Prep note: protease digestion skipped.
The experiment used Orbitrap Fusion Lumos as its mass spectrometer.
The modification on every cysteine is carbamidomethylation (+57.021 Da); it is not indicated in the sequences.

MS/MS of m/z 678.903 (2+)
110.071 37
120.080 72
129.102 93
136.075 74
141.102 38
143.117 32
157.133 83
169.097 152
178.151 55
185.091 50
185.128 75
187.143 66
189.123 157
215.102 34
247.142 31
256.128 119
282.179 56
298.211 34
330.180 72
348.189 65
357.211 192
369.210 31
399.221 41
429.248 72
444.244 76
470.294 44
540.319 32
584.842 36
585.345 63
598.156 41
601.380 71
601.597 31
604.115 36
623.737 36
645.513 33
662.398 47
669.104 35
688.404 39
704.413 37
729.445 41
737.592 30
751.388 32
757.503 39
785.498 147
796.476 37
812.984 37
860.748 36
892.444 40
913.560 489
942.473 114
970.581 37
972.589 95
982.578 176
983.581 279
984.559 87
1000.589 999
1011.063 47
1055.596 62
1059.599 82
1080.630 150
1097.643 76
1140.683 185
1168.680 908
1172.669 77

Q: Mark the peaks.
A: y2 at 189.12, y4 at 357.21, y5 at 444.24, y10 at 1059.60, y11 at 1172.67, b2 at 185.13, b3 at 298.21, b5 at 601.38, b7 at 785.50, b8 at 913.56, b9 at 1000.59, b10 at 1097.64, b11 at 1168.68, b11 2+ at 584.84, b9-H2O at 982.58, b10-H2O 2+ at 540.32, a2 at 157.13, a7 at 757.50, a9 at 972.59, a11 at 1140.68, int PA-CO at 141.10, int PA at 169.10, int SP at 185.09, int SPA at 256.13, int PAL at 282.18, int SPAL at 369.21, imm(F) at 120.08

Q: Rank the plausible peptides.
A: LALFRALQSPALG [99%]

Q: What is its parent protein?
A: Ras GTPase-activating-like protein IQGAP1 (IQGAP1, P46940, Homo sapiens), residues 322 to 334.

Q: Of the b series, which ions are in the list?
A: b2, b3, b5, b7, b8, b9, b10 and b11.

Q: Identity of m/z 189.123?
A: The ion observed at m/z 189.123 is y2. It represents the last 2 residues (LG), charge 1+.